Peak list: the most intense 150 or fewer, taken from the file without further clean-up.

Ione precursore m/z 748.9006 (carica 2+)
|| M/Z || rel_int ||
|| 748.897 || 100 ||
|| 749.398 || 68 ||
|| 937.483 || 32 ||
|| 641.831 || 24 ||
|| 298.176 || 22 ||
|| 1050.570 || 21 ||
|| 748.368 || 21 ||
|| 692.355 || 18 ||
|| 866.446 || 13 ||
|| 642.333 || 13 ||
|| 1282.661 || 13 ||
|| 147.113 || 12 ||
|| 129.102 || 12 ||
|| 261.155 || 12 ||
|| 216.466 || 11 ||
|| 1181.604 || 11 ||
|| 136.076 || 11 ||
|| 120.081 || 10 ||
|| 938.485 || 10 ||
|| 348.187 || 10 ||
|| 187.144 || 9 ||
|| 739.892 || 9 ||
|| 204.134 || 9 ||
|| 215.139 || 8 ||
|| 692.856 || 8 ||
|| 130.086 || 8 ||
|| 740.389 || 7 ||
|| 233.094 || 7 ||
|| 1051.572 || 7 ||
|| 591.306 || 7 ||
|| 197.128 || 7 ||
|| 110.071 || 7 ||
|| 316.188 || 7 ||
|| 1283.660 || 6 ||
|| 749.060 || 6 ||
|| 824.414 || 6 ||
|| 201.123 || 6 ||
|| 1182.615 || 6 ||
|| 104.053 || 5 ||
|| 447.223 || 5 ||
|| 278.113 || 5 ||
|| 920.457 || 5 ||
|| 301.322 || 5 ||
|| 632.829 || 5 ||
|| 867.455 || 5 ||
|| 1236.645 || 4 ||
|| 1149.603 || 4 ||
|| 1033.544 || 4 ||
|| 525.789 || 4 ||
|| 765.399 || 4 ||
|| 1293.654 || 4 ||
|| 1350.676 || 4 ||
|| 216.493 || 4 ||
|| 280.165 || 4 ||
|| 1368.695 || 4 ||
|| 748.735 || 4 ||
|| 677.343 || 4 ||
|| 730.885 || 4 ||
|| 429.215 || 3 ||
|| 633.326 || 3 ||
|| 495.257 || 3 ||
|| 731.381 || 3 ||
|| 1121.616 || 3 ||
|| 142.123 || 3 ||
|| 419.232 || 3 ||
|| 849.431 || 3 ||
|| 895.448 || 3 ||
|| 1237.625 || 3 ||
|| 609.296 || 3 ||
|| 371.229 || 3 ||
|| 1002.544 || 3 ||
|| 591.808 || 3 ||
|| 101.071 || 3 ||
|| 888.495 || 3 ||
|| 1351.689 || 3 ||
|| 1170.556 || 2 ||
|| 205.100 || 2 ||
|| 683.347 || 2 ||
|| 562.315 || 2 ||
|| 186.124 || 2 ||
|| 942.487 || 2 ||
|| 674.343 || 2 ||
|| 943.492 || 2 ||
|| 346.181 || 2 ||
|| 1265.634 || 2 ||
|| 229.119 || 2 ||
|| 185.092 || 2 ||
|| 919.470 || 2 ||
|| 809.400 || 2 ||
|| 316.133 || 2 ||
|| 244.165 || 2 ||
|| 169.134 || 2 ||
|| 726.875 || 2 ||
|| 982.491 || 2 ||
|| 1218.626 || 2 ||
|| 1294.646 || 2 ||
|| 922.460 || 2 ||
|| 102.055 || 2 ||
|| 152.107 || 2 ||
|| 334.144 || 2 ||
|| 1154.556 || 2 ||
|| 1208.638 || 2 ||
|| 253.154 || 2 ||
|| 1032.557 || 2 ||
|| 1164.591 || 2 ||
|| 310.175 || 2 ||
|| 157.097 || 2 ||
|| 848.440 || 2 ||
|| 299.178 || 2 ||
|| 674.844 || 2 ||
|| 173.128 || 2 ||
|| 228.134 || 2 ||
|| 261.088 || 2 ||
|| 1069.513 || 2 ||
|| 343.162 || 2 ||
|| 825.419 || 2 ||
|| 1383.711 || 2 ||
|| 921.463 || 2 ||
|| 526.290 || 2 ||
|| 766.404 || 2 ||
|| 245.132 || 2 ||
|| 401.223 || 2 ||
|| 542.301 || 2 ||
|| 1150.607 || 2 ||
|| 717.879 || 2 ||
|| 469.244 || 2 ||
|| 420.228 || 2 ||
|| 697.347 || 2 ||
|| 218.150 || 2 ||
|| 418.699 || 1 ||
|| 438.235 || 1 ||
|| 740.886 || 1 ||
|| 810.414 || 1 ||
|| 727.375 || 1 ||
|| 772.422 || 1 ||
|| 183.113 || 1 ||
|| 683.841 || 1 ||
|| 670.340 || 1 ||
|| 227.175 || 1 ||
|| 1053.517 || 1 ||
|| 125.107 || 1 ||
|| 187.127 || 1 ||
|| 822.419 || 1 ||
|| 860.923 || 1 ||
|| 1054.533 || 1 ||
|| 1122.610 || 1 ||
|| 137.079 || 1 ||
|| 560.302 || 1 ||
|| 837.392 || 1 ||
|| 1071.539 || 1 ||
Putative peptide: LTTMLATRNFSGGK (0.99)
Modifications: none | Molecular formula: C64H109N19O20S | Mass error: +3.3 ppm | Protein's organism: Mus musculus | Precursor neutral mass: 1495.787 Da | Termini: one end was not made by the enzyme
Annotated peaks:
104.05  Imm-M
120.08  Imm-F
129.10  y(1)-H2O
130.09  y(1)-NH3
147.11  y(1)
186.12  y(2)-H2O
187.14  a(2)
197.13  b(2)-H2O
204.13  y(2)
205.10  internal TM-CO
215.14  b(2)
233.09  internal TM
245.13  internal ML
261.16  y(3)
298.18  b(3)-H2O
299.18  b(3)-H2O M+1
316.13  internal TTM-H2O
316.19  b(3)
334.14  internal TTM
346.18  internal TML
348.19  y(4)
419.23  a(4)
429.22  b(4)-H2O
447.22  b(4)
469.24  y(9)(2+)
495.26  y(5)
525.79  y(10)(2+)
526.29  y(10)(2+) M+1
542.30  b(5)-H2O
591.31  y(11)(2+)
591.81  y(11)(2+) M+1
609.30  y(6)
632.83  y(12)-H2O(2+)
633.33  y(12)-H2O(2+) M+1
641.83  y(12)(2+)
642.33  y(12)(2+) M+1
683.35  y(13)-H2O(2+)
692.36  y(13)(2+)
692.86  y(13)(2+) M+1
739.89  precursor-H2O(2+)
740.39  precursor-H2O(2+) M+1
740.89  precursor-H2O(2+) M+2
748.90  precursor(2+)
749.40  precursor(2+) M+1
765.40  y(7)
766.40  y(7) M+1
848.44  y(8)-H2O
849.43  y(8)-NH3
866.45  y(8)
867.46  y(8) M+1
888.50  b(8)
919.47  y(9)-H2O
920.46  y(9)-NH3
921.46  y(9)-NH3 M+1
922.46  y(9)-NH3 M+2
937.48  y(9)
938.49  y(9) M+1
1002.54  b(9)
1032.56  y(10)-H2O
1033.54  y(10)-NH3
1050.57  y(10)
1051.57  y(10) M+1
1121.62  a(10)
1122.61  a(10) M+1
1149.60  b(10)
1150.61  b(10) M+1
1164.59  y(11)-NH3
1181.60  y(11)
1182.62  y(11) M+1
1208.64  a(11)
1218.63  b(11)-H2O
1236.65  b(11)
1265.63  y(12)-NH3
1282.66  y(12)
1283.66  y(12) M+1
1293.65  b(12)
1294.65  b(12) M+1
1350.68  b(13)
1351.69  b(13) M+1
1383.71  y(13)

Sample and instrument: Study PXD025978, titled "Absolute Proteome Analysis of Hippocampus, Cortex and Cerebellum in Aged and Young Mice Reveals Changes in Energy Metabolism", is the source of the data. Sample: Mus musculus. The sample: strain: C57BL/10J; extract: SDS lysate, MED FASP LysC and trypsin digest. The protease here was trypsin. MS/MS on Q Exactive HF, fragmentation by HCD.